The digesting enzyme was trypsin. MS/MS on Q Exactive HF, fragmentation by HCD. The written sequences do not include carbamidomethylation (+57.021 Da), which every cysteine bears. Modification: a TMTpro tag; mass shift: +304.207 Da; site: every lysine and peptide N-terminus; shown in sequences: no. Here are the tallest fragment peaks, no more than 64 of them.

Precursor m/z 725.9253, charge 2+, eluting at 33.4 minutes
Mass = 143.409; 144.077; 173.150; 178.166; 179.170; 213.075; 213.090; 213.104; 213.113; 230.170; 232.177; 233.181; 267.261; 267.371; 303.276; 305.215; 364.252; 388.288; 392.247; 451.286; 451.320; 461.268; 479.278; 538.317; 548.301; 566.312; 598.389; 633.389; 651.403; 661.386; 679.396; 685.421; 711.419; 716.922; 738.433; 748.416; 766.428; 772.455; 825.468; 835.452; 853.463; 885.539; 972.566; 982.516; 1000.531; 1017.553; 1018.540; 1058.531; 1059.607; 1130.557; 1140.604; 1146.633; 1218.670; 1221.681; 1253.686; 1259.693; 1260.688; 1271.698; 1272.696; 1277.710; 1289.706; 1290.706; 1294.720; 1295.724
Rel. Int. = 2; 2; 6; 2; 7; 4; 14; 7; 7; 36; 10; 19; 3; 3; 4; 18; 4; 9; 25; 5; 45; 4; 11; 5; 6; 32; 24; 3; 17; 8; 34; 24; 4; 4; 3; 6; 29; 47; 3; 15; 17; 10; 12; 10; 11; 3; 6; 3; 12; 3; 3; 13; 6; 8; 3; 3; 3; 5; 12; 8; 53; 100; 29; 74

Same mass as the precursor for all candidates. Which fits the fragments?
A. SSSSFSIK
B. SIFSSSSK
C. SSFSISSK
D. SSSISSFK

D = SSSISSFK. Compare the matched b and y ions: 8 for A, 4 for B, 6 for C and 14 for D.

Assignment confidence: secure, 99%
Annotated peaks: 305.215 [intact tag], 364.252 [a1], 392.247 [b1], 451.286 [a2], 451.320 [y1], 461.268 [b2-H2O], 479.278 [b2], 538.317 [a3], 548.301 [b3-H2O], 566.312 [b3], 598.389 [y2], 651.403 [a4], 661.386 [b4-H2O], 679.396 [b4], 685.421 [y3], 716.922 [p-H2O 2+], 738.433 [a5], 748.416 [b5-H2O], 766.428 [b5], 772.455 [y4], 825.468 [a6], 835.452 [b6-H2O], 853.463 [b6], 885.539 [y5], 972.566 [y6], 982.516 [b7-H2O], 1000.531 [b7], 1059.607 [y7]